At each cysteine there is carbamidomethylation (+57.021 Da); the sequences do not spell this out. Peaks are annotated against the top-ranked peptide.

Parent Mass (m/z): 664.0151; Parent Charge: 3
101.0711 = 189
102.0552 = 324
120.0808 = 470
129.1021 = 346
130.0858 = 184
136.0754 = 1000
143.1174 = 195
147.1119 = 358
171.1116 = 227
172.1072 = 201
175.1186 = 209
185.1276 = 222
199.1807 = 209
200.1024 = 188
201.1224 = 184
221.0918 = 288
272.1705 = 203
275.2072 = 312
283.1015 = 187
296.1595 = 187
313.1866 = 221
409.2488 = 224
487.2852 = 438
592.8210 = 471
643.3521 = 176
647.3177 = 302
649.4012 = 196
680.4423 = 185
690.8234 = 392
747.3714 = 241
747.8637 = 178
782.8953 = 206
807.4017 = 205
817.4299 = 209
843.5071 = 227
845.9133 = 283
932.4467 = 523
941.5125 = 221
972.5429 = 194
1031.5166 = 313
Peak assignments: a1 (101.0711) | imm(E) (102.0552) | y1-H2O (129.1021) | y1-NH3 (130.0858) | imm(Y) (136.0754) | internal LG-CO (143.1174) | y1 (147.1119) | internal LG (171.1116) | a2 (172.1072) | internal AL (185.1276) | b2 (200.1024) | internal GY (221.0918) | y2 (275.2072) | b3-NH3 (296.1595) | b3 (313.1866) | b4-NH3 (409.2488) | y4 (487.2852) | y5 (647.3177) | b7-H2O (649.4012) | y12++ (690.8234) | y13++ (747.3714) | y14++ (782.8953) | y7 (817.4299) | y8 (932.4467) | b9-H2O (941.5125) | y9 (1031.5166)
Proposed peptide: QALLALGYEVDAVCPDKK
Certainty: 0.99
PTMs: only the fixed ones
Theoretical neutral mass: 1989.0241 Da
Precursor mass error: -0.3 ppm
Cleavages seen: 12 of 17
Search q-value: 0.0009
Precursor neutral mass: 1989.023 Da
Order not shown by the fragments: Q1-A2, G7-E9, A12-V13, P15-D16

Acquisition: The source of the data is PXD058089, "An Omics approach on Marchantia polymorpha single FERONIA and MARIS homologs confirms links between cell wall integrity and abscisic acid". Species of origin: Marchantia polymorpha. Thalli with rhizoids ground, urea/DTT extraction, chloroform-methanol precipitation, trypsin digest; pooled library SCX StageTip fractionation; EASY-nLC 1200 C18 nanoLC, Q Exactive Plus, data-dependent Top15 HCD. Experimental condition: run type: fraction series; material: thallus with rhizoids; pooled conditions: Tak-1, Tak-2, Mpfer-1, Mpmri-1; extract: strong cation exchange fractionation; fraction: SCX fraction 7. Enzyme: trypsin. Fragmentation was carried out by HCD, with Q Exactive Plus as the instrument.